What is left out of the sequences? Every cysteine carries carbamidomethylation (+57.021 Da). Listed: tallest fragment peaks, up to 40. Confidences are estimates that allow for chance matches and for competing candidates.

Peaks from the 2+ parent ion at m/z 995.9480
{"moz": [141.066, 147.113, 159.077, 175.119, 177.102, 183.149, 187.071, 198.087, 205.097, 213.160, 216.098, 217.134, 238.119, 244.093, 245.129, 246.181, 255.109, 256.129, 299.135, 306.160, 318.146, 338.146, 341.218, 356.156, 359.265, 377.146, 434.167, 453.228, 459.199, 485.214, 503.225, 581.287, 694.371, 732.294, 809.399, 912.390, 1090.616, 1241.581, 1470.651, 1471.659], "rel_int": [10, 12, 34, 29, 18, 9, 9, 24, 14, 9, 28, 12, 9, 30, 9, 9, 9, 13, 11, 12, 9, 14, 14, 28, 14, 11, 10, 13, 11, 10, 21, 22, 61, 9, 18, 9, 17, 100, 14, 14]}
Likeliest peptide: TGGTGFGGDPFGMDLGAFMR [very strong, 99%]
Matched intensity: 70%
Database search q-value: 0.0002
Measured neutral mass: 1989.881 Da
Residues the ladder does not order: T1-G2, T4-F6, G7-D9, P10-M13, G16-A17
Peak identities:
y1	175.119
y2	306.160
y3	453.228
y5	581.287
y6	694.371
y7	809.399
y11	1241.581
y14	1470.651
b2	159.077
b3	216.098
b2-H2O	141.066
b3-H2O	198.087
b4-H2O	299.135
b5-H2O	356.156
b6-H2O	503.225
b9-H2O	732.294
int. GF-CO	177.102
int. GF	205.097
int. PF-CO	217.134
int. PF	245.129
int. FGGD	377.146
y14 13C	1471.659

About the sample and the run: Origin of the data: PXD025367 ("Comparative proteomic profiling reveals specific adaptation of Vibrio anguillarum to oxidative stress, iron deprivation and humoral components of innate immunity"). Experimental condition: organism: Vibrio anguillarum. Digestion protease: trypsin. Acquisition: HCD on Q Exactive.